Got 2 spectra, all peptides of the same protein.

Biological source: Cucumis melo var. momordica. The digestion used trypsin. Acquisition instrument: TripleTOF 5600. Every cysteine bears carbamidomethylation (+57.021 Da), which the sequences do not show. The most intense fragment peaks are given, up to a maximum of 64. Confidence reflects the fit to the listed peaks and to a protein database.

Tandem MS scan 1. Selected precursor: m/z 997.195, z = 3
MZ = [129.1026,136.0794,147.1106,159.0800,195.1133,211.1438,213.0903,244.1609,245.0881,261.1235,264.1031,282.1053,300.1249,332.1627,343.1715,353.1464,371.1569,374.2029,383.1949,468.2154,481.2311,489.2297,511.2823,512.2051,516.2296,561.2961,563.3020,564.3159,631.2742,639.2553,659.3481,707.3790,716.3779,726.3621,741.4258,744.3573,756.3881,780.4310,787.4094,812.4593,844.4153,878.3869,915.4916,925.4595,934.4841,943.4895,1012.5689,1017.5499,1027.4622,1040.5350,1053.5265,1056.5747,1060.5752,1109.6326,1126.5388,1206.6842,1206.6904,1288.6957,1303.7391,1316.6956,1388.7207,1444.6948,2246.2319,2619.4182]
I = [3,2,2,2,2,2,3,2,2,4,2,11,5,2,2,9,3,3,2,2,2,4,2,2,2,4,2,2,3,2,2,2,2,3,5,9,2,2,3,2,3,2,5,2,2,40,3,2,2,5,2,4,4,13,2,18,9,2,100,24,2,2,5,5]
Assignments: 147.1106 = y1 +K; 244.1609 = y2 +P; 741.4258 = y6; 812.4593 = y7 +A; 1012.5689 = y9 +SL; 1109.6326 = y10 +P; 1206.6904 = y11 +P; 1303.7391 = y12 +P; 2246.2319 = y21; 2619.4182 = y24 +PYL; 213.0903 = b2 +DP; 300.1249 = b3 +S; 371.1569 = b4 +A; 468.2154 = b5 +P; 631.2742 = b6 +Y; 744.3573 = b7 +L; 1027.4622 = b10 +PGE; 1126.5388 = b11 +V; 129.1026 = y1-H2O; 282.1053 = b3-H2O; 353.1464 = b4-H2O; 195.1133 = int. PP; 211.1438 = int. LP; 261.1235 = int. PY; 332.1627 = int. APY; 383.1949 = int. PGEV
Proposed sequence: DPSAPYLPGEVKFEGVPPPSLAPWLTPK 0.99

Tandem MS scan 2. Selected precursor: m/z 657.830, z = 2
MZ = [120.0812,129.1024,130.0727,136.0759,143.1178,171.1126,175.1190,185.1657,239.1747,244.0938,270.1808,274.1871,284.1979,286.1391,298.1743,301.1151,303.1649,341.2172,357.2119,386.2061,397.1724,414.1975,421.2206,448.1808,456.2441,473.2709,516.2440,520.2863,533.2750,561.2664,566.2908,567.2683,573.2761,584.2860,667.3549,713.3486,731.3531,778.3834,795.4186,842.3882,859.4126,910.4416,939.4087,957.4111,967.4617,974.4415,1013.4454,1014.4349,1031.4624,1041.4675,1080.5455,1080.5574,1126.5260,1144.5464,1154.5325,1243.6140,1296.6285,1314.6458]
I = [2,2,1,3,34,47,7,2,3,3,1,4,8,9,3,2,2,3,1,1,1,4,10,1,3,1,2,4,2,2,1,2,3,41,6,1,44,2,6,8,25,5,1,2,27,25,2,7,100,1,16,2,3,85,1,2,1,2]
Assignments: 175.1190 = y1 +R; 274.1871 = y2 +V; 421.2206 = y3 +M[Oxidation]; 584.2860 = y4 +Y; 731.3531 = y5 +F; 859.4126 = y6 +Q; 974.4415 = y7 +D; 1031.4624 = y8 +G; 1144.5464 = y9 +L; 1243.6140 = y10 +V; 171.1126 = b2 +AV; 284.1979 = b3 +L; 341.2172 = b4 +G; 456.2441 = b5 +D; 1041.4675 = b9; 520.2863 = y4-CH4SO; 667.3549 = y5-CH4SO; 795.4186 = y6-CH4SO; 842.3882 = y6-NH3; 910.4416 = y7-CH4SO; 957.4111 = y7-NH3; 967.4617 = y8-CH4SO; 1013.4454 = y8-H2O; 1014.4349 = y8-NH3; 1080.5455 = y9-CH4SO; 1126.5260 = y9-H2O; 566.2908 = b6-H2O; 143.1178 = a2; 1314.6458 = parent; 244.0938 = int. DQ; 270.1808 = int. VLG; 286.1391 = int. LGD; 301.1151 = int. GDQ; 414.1975 = int. LGDQ; 448.1808 = int. GDQF; 120.0812 = imm(F); 136.0759 = imm(Y)
Proposed sequence: AVLGDQFYM[Oxidation]VR 0.99

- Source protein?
  soluble epoxide hydrolase (E5676_scaffold655G001190, A0A5A7TNE2).

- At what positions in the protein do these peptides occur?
  AVLGDQFYMVR (177-187), DPSAPYLPGEVKFEGVPPPSLAPWLTPK (215-242).

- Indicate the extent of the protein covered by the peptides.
  Residue count: 39 covered of 350 total (11%).